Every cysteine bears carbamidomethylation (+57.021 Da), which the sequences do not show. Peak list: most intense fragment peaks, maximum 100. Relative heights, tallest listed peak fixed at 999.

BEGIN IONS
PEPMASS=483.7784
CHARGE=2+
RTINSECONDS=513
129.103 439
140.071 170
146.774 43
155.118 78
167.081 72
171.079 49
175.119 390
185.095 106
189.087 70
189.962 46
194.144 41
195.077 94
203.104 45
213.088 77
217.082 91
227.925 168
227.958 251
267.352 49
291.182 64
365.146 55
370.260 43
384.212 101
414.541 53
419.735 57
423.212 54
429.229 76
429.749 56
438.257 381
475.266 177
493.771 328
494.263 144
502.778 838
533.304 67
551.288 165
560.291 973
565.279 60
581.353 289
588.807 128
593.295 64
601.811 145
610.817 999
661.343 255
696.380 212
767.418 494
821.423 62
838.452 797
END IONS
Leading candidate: KAADVHAVR
Reliability: 98%
Modified residues: none | Monoisotopic mass: 965.5407 Da | Explained intensity: 29% | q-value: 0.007 | Precursor neutral mass: 965.542 Da | Order not shown by the fragments: V5-V8
Peak annotations:
ion	m/z
y1	175.119
b4-NH3 2+	185.095
y5 2+	291.182
y7 2+	384.212
y8 2+	419.735
prec-NH3 2+	475.266
y5	581.353
y6	696.380
y7	767.418
y8-NH3	821.423
y8	838.452

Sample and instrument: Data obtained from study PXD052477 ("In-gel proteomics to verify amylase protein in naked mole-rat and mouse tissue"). Species listed for the study: Mus musculus and Heterocephalus glaber. Sample conditions: extract: in-gel tryptic digest. The enzyme used for digestion was trypsin. How were the spectra acquired? On Orbitrap Exploris 480, using HCD.